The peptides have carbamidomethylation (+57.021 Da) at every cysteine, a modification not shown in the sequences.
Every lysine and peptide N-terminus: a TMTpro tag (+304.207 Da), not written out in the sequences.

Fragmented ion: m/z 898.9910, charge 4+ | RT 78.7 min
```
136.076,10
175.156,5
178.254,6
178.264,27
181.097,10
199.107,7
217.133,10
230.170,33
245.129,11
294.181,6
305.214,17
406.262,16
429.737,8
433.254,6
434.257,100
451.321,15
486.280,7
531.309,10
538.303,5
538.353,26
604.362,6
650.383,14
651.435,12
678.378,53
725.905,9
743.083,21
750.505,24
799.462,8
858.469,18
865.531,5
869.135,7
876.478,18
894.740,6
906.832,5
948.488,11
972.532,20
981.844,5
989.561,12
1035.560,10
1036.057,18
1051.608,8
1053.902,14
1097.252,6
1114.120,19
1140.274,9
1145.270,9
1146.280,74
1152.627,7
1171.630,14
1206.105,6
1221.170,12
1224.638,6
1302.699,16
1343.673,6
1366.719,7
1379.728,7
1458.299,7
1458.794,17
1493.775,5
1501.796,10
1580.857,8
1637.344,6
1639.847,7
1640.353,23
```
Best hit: EPFPTIYVDSQKENERWDVISK
Assignment confidence: almost certain
Modified residues: only the fixed ones; Monoisotopic mass: 3591.9395 Da; Mass error: -1.3 ppm; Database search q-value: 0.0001; Protein's organism: Mus musculus; Precursor neutral mass: 3591.935 Da
Ions assigned: 136.076 imm Y; 181.097 internal PT-H2O; 199.107 internal PT; 217.133 internal PF-CO; 245.129 internal PF; 305.214 whole tag; 406.262 a1; 434.257 b1; 451.321 y1; 531.309 b2; 538.353 y2; 604.362 y7++; 650.383 a3; 651.435 y3; 678.378 b3; 725.905 y9++; 743.083 y13+++; 750.505 y4; 858.469 b5-H2O; 865.531 y5; 876.478 b5; 894.740 p-NH3++++; 948.488 b18+++; 972.532 y19+++; 989.561 b6; 1051.608 y6; 1053.902 y21+++; 1114.120 y13++; 1152.627 b7; 1171.630 y14++; 1221.170 y15++; 1302.699 y16++; 1366.719 b9; 1458.299 y19++; 1458.794 y19++ isotope

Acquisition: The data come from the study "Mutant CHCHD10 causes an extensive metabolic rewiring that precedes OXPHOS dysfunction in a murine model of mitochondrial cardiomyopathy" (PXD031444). Sampled organism(s): Mus musculus. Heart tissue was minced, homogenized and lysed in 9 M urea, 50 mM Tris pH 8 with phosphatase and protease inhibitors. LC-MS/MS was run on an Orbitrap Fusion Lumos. Conditions of this sample: material: heart. Protein digestion was performed with trypsin. The spectra come from Orbitrap Fusion Lumos, and fragmentation was by HCD.